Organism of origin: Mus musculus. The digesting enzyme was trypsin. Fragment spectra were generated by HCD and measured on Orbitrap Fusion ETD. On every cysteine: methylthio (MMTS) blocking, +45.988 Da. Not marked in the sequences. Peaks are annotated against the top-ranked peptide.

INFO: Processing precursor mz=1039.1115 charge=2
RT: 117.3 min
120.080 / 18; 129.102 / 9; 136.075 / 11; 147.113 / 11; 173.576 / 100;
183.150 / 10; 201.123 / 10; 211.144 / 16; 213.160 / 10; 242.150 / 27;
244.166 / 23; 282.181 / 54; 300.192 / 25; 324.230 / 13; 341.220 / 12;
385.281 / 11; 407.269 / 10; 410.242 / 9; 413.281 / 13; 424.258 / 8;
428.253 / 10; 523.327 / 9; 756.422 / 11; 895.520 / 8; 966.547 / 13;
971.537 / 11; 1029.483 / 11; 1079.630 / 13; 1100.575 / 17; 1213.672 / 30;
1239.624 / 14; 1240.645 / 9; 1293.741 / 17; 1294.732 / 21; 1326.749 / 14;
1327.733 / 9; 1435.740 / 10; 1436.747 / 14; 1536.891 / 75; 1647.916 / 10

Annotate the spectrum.
y(14) 1536.89, b(3)-18 282.18, y(11) 1213.67, LQ internal 242.15, b(3) 300.19, y(2) 244.17, y(10) 1100.58, PL internal 211.14, y(12) 1326.75, PLI internal 324.23, b(4) 413.28, VLQ internal 341.22, y(1) 147.11, y(9) 971.54, a(4) 385.28, PL-28 internal 183.15, SVLQ internal 428.25, VL internal 213.16, y(15)-17 1647.92, b(2) 201.12, y(1)-18 129.10, b(5)-18 523.33

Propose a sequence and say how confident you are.
LSVLQPLILETLDALVDPK [very high]

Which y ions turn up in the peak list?
y1, y2, y9, y10, y11, y12 and y14.

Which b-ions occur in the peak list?
b2, b3 and b4.